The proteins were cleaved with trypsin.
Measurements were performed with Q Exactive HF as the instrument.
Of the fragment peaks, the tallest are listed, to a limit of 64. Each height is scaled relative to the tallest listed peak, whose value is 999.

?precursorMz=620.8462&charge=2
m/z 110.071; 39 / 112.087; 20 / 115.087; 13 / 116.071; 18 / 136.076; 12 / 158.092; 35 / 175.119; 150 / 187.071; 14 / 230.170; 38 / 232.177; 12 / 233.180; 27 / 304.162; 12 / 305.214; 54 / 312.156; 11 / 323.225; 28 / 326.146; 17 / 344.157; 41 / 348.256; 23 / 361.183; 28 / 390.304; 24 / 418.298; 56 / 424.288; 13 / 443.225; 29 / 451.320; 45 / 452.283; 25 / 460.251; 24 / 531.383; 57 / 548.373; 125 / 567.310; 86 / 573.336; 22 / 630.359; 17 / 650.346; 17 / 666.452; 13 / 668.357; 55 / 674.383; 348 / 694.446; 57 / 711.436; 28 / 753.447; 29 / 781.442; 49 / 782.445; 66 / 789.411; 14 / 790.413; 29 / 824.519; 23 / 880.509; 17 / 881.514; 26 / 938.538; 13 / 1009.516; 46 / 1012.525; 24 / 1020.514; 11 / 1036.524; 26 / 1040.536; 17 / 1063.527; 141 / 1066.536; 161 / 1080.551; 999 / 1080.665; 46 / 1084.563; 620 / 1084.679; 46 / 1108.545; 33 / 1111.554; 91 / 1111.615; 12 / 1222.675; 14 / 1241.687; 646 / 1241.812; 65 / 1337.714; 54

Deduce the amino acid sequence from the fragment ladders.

The neutral mass is 1239.678 Da for the 2+ precursor at m/z 620.8462.

In the y series, reading runs from the C-terminus and begins at water plus a proton (19.018):
y1 175.119: +156.101 = R
y2 304.162: +129.043 = E
y3 361.183: +57.021 = G
y4 460.251: +99.068 = V
y5 573.336: +113.085 = L/I
y6 674.383: +101.047 = T
y7 789.411: +115.028 = D
Final y -> MH+: 451.27 = F with the terminal +304.21

b-ion ladder, read starting at the N-terminus, from a single proton (1.007):
b1 452.283: +451.276 = F with the terminal +304.21
b2 567.310: +115.027 = D
b3 668.357: +101.047 = T
b4 781.442: +113.085 = L/I
b5 880.509: +99.067 = V
Delta (MH+ - H2O - last b): 342.17 = a mass that would fit R + W

[TMTpro]-FDTLVGER, calculated mass 1239.678 Da, is the peptide that was matched. These steps cannot tell L from I.

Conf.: high, 99%
Peak assignments: y6 at 674.38; y1 at 175.12; b2 at 567.31; b3 at 668.36; whole tag at 305.21; b4 at 781.44; y3-NH3 at 344.16; y1-NH3 at 158.09; a4 at 753.45; y4-NH3 at 443.23; y3 at 361.18; b1 at 452.28; y4 at 460.25; y5 at 573.34; imm R-NH3 at 112.09; b3-H2O at 650.35; b5 at 880.51; y7 at 789.41; a1 at 424.29; y2 at 304.16